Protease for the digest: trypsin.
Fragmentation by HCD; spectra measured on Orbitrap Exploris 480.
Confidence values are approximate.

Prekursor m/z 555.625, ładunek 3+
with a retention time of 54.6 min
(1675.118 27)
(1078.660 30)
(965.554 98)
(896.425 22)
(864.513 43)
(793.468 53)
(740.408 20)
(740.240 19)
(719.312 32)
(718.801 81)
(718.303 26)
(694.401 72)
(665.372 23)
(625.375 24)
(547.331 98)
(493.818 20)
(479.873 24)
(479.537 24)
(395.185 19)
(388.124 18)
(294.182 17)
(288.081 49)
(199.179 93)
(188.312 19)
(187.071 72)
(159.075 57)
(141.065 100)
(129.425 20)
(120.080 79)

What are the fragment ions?
* 547.33 = y4
* 694.40 = y5 +F
* 793.47 = y6 +V
* 864.51 = y7 +A
* 965.55 = y8 +T
* 187.07 = b2 +AD
* 159.08 = a2
* 288.08 = int DDG
* 120.08 = immonium F

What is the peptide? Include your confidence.
ADDDGLITAVFPFRK, almost certain, 99%

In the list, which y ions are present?
y4, y5, y6, y7 and y8.